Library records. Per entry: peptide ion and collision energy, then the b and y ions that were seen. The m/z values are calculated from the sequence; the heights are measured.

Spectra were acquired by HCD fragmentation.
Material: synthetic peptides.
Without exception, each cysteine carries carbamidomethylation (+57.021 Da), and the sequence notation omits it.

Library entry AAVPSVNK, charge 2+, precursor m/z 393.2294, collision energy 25
143.081	180	b2
147.113	9	y1
242.150	113	b3
261.156	66	y2
272.658	229	y5^2
322.192	92	y6^2
339.203	1	b4
360.224	34	y3
447.256	56	y4
544.309	999	y5
643.377	114	y6
714.414	18	y7

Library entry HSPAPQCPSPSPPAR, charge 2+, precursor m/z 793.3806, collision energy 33
225.098	999	b2
393.188	109	b4
440.262	61	y4
597.290	641	y11^2
632.809	73	y12^2
681.335	306	y13^2
724.851	78	y14^2
808.431	366	y8
968.462	308	y9
1193.573	444	y11
1361.663	973	y13

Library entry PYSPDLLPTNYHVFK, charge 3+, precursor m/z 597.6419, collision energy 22
147.113	54	y1
261.123	95	b2
294.181	54	y2
348.155	92	b3
503.261	999	y8^2
559.803	73	y9^2
560.235	76	b5
673.319	620	b6
693.372	45	y5
722.385	135	y12^2
749.372	86	b13^2
765.901	198	y13^2
786.403	294	b7
847.433	40	y14^2
908.462	70	y7
1005.515	435	y8

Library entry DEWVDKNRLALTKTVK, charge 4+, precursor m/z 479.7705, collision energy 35
147.113	736	y1
238.166	36	y4^2
245.077	493	b2
246.181	241	y2
288.689	73	y5^2
343.897	14	y9^3
345.231	41	y6^2
347.229	388	y3
381.912	17	y10^3
424.610	133	y11^3
431.156	160	b3
462.952	310	y12^3
475.324	146	y4
495.975	536	y13^3
515.343	19	y9^2
522.249	44	b8^2
530.225	29	b4
558.002	680	y14^3
572.364	271	y10^2
576.372	196	y5
578.791	30	b9^2
601.016	31	y15^3
614.309	72	b10^2
636.411	347	y11^2
689.456	93	y6
693.925	999	y12^2
743.459	427	y13^2
760.493	54	y7
785.423	32	b13^2

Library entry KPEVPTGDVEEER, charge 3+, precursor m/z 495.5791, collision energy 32
175.119	147	y1
226.155	59	b2
276.163	30	b5^2
304.162	242	y2
326.687	19	b6^2
331.161	46	y5^2
355.198	47	b3
412.711	30	b8^2
433.204	406	y3
454.266	647	b4
462.245	17	b9^2
516.236	25	y9^2
551.319	22	b5
562.247	999	y4
652.366	85	b6
661.315	282	y5
709.388	74	b7
776.342	99	y6
824.415	517	b8
833.364	218	y7
923.483	53	b9
934.411	49	y8
1031.464	5	y9

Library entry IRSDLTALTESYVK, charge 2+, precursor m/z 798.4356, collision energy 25
147.113	730	y1
246.181	732	y2
270.192	85	b2
409.245	293	y3
472.251	510	b4
486.280	79	b9^2
496.277	610	y4
594.317	213	b11^2
625.319	196	y5
686.383	85	b6
725.383	141	b13^2
726.367	240	y6
757.420	187	b7
839.451	116	y7
870.504	475	b8
910.488	106	y8
971.552	255	b9
1100.595	560	b10
1124.620	430	y10
1187.627	420	b11
1326.679	185	y12
1350.690	869	b12
1449.758	999	b13

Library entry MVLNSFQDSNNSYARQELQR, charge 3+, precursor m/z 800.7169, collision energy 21
231.116	906	b2
344.200	308	b3
458.243	147	b4
545.275	115	b5
689.845	50	y11^2
692.344	58	b6
733.361	202	y12^2
790.874	372	y13^2
820.402	27	b7
854.904	587	y14^2
928.423	654	b16^2
928.438	654	y15^2
935.429	25	b8
971.954	789	y16^2
1028.975	985	y17^2
1085.517	999	y18^2
1135.051	87	y19^2

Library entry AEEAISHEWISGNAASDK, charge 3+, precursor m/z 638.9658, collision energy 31
147.113	209	y1
201.087	792	b2
262.140	77	y2
330.130	174	b3
349.172	188	y3
375.175	65	y8^2
401.167	120	b4
420.209	132	y4
491.246	102	y5
527.235	51	b9^2
605.289	123	y6
627.293	79	b11^2
657.807	176	y12^2
662.310	322	y7
701.323	326	y13^2
749.342	999	y8
757.865	233	y14^2
793.384	503	y15^2
857.905	786	y16^2
862.427	284	y9
867.384	174	b8
922.427	103	y17^2
1048.506	250	y10
1053.464	317	b9
1177.548	105	y11

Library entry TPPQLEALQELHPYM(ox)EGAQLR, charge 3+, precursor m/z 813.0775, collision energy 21
175.119	20	y1
199.108	627	b2
296.160	36	b3
424.219	72	b4
537.303	142	b5
540.761	108	y9^2
544.320	19	y5
609.290	91	y10^2
665.832	108	y11^2
666.346	153	b6
679.359	172	b12^2
730.354	63	y12^2
737.383	37	b7
794.383	141	y13^2
850.467	45	b8
850.925	90	y14^2
886.443	172	y15^2
947.456	13	b16^2
950.965	165	y16^2
1007.507	149	y17^2
1071.536	65	y18^2
1080.514	162	y9
1107.568	25	b10
1120.062	999	y19^2
1217.573	15	y10
1220.652	24	b11

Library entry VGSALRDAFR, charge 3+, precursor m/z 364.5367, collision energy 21
157.097	23	b2
175.119	7	y1
244.129	2	b3
322.187	2	y2
332.680	2	y5^2
389.222	10	y6^2
393.224	16	y3
424.741	22	y7^2
459.246	4	b9^2
468.257	203	y8^2
496.767	999	y9^2
508.251	4	y4

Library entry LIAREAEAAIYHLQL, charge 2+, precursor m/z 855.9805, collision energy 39
132.102	25	y1
227.175	81	b2
260.160	51	y2
298.213	25	b3
373.245	16	y3
392.222	19	b7^2
427.740	117	b8^2
454.314	76	b4
463.259	106	b9^2
510.303	76	y4
519.801	20	b10^2
583.356	34	b5
654.393	34	b6
669.862	65	b12^2
673.367	12	y5
726.404	19	b13^2
783.436	217	b7
854.473	223	b8
925.510	999	b9
1038.594	864	b10
1201.658	989	b11
1338.716	54	b12

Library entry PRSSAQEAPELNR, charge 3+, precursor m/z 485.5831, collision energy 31
175.119	56	y1
250.135	11	b5^2
254.161	16	b2
289.162	21	y2
314.164	153	b6^2
314.674	476	y5^2
350.193	40	y6^2
378.685	245	b7^2
402.246	114	y3
414.204	59	b8^2
414.714	32	y7^2
428.225	41	b4
499.262	182	b5
531.289	111	y4
627.321	202	b6
628.341	999	y5
699.378	100	y6
756.363	221	b7
827.401	101	b8
828.421	87	y7